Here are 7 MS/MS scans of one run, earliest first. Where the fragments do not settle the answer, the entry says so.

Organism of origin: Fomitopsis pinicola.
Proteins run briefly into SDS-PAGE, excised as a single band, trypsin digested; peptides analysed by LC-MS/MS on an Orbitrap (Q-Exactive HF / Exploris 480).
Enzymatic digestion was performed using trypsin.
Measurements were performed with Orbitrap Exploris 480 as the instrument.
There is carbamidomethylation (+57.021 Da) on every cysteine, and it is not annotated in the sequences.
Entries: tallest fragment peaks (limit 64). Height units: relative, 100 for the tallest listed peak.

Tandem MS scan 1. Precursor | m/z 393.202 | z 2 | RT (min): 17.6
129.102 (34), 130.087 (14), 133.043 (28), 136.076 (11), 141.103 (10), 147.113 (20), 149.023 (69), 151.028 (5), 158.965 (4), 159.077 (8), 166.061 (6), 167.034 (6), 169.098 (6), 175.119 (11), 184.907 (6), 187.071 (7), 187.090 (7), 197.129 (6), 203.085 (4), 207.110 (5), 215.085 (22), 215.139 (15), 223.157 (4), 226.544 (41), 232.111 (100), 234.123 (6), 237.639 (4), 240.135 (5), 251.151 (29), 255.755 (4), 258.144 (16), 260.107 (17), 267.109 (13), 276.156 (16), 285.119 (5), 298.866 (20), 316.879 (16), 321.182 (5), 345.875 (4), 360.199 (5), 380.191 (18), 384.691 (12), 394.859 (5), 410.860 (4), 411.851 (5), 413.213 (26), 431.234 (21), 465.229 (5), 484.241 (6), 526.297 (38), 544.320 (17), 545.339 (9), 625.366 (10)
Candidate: unidentified

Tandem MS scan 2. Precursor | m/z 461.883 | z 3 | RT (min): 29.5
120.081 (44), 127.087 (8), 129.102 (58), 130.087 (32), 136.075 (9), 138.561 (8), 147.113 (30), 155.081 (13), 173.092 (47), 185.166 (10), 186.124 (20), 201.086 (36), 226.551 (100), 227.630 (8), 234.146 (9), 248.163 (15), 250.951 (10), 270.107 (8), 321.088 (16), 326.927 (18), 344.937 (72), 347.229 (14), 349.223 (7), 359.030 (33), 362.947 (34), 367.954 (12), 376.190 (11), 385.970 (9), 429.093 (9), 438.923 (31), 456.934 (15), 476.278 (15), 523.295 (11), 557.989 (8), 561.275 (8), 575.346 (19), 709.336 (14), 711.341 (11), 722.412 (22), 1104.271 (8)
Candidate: no confident match

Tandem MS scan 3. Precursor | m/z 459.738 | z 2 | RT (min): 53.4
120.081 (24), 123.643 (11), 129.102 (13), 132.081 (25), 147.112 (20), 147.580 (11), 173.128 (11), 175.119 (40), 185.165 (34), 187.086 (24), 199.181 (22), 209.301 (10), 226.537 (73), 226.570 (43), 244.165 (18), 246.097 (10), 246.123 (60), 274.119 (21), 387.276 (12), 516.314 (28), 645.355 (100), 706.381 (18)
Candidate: SWEELVR (75%)
Matched peaks:
y5	645.355
a2	246.123
y1	175.119
y4	516.314
b2	274.119
y3	387.276

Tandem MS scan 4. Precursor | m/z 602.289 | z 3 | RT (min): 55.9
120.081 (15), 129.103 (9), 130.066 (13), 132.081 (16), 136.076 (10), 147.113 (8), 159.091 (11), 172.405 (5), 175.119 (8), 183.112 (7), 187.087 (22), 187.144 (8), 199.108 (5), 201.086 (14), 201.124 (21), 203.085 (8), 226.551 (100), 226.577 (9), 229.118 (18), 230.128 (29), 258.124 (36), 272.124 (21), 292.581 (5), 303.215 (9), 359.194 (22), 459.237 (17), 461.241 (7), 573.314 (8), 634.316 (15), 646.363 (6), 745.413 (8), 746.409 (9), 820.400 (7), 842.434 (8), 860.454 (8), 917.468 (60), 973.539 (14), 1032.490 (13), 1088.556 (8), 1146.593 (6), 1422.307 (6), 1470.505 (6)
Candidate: AWAEAMLDPSVSDEKR (90%)
Modifications: none
Formula: C77H121N21O27S
Cleavages seen: 6 of 15
Order not shown by the fragments: A1-W2, A3-L7, P9-V11, S12-E14
Matched peaks:
y8	917.468
b2	258.124
a2	230.128
int(AEA)	272.124
y8^2	459.237
y5	634.316
y9	1032.490
W immonium	159.091
y2	303.215
y1	175.119

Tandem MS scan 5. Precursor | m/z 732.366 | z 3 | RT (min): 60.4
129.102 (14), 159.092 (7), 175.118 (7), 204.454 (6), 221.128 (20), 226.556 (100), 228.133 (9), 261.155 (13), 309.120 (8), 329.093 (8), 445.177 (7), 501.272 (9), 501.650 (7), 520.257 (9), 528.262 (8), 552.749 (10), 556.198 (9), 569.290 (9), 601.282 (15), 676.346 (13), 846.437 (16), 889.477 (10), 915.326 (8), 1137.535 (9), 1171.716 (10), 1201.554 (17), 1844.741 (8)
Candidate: no confident match

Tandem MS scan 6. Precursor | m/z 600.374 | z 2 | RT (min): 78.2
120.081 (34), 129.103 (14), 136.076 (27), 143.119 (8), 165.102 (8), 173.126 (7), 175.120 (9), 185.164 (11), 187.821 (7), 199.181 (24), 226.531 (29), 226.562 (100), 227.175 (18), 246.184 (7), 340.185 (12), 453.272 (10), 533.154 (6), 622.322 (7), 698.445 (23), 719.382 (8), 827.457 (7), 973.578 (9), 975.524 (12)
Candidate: LLFQPEIIVK (70%)
Matched peaks:
F immonium	120.081
a2	199.181
y6	698.445
b2	227.175
y1-H2O	129.103
int(PEI)	340.185
int(PEII)	453.272
y8	973.578
y2	246.184

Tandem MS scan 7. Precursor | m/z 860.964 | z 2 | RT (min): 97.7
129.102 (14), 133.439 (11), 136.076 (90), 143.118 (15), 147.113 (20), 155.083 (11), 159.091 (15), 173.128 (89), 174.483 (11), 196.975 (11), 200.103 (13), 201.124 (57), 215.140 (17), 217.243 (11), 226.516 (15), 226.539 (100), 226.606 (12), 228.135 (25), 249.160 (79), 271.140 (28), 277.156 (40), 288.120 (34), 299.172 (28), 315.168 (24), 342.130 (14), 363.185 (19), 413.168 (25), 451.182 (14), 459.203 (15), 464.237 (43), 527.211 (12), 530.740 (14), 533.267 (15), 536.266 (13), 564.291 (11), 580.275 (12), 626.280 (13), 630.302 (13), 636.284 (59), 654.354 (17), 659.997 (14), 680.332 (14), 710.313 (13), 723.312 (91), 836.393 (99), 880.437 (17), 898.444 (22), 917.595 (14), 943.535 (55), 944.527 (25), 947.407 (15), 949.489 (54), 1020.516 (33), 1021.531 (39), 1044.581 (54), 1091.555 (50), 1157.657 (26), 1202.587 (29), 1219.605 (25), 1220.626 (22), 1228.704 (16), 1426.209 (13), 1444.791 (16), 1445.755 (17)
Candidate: YITDAITPAEALAMLK (90%)
Modifications: none
Formula: C78H129N17O24S
Cleavages seen: 6 of 15
Order not shown by the fragments: Y1-I2, T3-D4, P8-L15
Matched peaks:
Y immonium	136.076
a2	249.160
y9	943.535
y10	1044.581
b2	277.156
int(TDA)	288.120
y11	1157.657
y1	147.113
y14	1444.791
y12	1228.704
y1-H2O	129.102